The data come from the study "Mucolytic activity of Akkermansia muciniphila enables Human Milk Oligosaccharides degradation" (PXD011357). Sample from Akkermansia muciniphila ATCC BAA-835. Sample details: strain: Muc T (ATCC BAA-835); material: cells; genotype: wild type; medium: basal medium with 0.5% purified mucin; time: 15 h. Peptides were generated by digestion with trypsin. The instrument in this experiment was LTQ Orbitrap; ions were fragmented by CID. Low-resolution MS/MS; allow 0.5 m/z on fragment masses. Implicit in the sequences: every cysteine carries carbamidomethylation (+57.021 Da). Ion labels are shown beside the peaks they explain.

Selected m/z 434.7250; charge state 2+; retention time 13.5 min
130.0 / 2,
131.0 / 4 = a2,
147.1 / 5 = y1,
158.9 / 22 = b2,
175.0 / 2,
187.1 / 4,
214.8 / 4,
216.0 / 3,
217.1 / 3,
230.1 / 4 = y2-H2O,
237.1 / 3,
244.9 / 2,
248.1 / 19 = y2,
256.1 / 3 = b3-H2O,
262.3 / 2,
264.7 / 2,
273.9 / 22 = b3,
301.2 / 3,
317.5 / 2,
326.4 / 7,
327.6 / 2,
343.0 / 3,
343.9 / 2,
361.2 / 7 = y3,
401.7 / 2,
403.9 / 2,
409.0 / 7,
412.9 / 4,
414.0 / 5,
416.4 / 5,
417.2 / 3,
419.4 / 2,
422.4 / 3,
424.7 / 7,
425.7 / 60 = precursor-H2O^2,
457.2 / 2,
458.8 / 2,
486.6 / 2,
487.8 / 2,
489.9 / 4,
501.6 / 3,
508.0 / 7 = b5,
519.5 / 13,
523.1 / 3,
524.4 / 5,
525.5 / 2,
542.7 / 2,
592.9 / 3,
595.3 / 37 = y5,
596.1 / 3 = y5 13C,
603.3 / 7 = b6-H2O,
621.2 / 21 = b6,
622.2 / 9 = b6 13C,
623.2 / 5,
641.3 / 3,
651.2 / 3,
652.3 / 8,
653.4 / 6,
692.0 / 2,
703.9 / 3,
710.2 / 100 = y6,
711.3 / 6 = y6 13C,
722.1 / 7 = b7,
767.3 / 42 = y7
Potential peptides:
#1 TGDYAITK, firm
Chemical formula: C38H61N9O14 | Calculated monoisotopic mass: 867.4338 Da | Bond coverage: 6 of 7 | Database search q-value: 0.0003 | Neutral mass: 867.435 Da